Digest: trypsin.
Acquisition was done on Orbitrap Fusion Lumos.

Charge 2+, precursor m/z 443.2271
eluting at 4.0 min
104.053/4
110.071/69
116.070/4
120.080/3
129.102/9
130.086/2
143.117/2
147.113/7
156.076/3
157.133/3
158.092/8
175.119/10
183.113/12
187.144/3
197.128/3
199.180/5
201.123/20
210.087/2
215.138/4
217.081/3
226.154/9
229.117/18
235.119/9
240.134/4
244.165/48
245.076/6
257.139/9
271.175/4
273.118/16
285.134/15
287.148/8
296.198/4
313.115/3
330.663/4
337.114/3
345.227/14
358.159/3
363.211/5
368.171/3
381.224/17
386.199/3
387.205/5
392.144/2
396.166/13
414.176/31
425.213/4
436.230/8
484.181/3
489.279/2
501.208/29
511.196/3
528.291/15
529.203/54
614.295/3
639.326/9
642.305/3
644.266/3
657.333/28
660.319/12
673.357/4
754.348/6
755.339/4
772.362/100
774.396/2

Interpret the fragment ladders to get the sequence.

In neutral form, the 2+ precursor at m/z 443.2271 has a mass of 884.440 Da.

y ions read from the C-terminal end; the starting point is water plus a proton (19.018):
y1 147.113: +128.095 = K
y2 244.165: +97.052 = P
y3 381.224: +137.059 = H
y4 528.291: +147.067 = F
y5 657.333: +129.042 = E
y6 772.362: +115.029 = D
From the final y ion to the whole peptide (MH+): 113.08 = L/I

b series from the N-terminal end, starting value H+ (1.007):
b2 229.117: +228.110 = a gap that may be D + L/I, or E + V, or M + P (this step gives no order)
b3 358.159: +129.042 = E

Assigned peptide IDEFHPK, theoretical mass 884.439 Da. The masses do not tell L from I, so that choice is not read from the ladders.

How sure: very high
Fragment assignments:
y1: 147.11
y2: 244.17
y3: 381.22
y4: 528.29
y5: 657.33
y6: 772.36
b2: 229.12
b3: 358.16
y1-H2O: 129.10
y1-NH3: 130.09
y2-H2O: 226.15
y3-H2O: 363.21
y5-H2O: 639.33
y6-H2O: 754.35
y6-NH3: 755.34
a2: 201.12
int(DE-CO): 217.08
int(HP): 235.12
int(DE): 245.08
int(FH-CO): 257.14
int(FH): 285.13
int(DEF): 392.14
int(EFH-H2O): 396.17
int(EFH): 414.18
int(DEFH): 529.20
Imm-H: 110.07
Imm-F: 120.08